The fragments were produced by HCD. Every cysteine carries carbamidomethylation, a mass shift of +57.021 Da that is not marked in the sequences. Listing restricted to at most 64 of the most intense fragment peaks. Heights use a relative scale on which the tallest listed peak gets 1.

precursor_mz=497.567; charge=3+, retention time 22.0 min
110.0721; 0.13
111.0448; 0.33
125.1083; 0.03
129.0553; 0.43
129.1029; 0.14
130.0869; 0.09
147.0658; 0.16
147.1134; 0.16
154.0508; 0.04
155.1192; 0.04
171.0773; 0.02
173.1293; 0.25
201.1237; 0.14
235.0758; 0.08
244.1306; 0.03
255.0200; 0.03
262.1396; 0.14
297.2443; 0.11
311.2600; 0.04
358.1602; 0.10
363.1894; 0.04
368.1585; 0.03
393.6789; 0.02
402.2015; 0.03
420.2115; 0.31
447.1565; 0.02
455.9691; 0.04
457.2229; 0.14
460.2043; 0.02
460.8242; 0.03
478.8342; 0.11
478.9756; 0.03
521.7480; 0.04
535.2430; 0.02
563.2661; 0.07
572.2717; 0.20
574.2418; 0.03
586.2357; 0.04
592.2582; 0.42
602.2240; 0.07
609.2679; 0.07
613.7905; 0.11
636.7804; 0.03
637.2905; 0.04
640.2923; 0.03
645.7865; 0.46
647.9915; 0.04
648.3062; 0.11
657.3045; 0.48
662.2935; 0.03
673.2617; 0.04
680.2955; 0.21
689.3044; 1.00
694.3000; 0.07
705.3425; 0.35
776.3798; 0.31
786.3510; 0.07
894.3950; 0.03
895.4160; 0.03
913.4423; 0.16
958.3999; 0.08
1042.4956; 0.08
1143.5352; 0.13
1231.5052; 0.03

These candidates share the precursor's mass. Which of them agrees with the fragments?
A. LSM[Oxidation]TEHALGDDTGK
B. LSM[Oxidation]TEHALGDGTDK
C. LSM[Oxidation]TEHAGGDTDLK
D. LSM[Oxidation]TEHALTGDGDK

Choice B (LSM[Oxidation]TEHALGDGTDK). Ion types: b and y; matched: 18 for A, 20 for B, 16 for C and 17 for D.

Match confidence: 0.99
Fragment annotation: 110.0721 = imm. H | 129.1029 = y1-H2O | 130.0869 = y1-NH3 | 147.1134 = y1 | 173.1293 = a2 | 201.1237 = b2 | 235.0758 = int SM[Oxidation] | 244.1306 = y2-H2O | 262.1396 = y2 | 358.1602 = b6 2+ | 363.1894 = y3 | 368.1585 = int TEH | 393.6789 = b7 2+ | 402.2015 = y4-H2O | 420.2115 = y4 | 457.2229 = y9 2+ | 521.7480 = y10 2+ | 535.2430 = y5 | 563.2661 = y11-H2O 2+ | 572.2717 = y11 2+ | 574.2418 = y6-H2O | 592.2582 = y6 | 613.7905 = y12-CH4SO 2+ | 636.7804 = y12-H2O 2+ | 645.7865 = y12 2+ | 657.3045 = y13-CH4SO 2+ | 680.2955 = y13-H2O 2+ | 689.3044 = y13 2+ | 705.3425 = y7 | 776.3798 = y8 | 786.3510 = b7 | 913.4423 = y9 | 1042.4956 = y10 | 1143.5352 = y11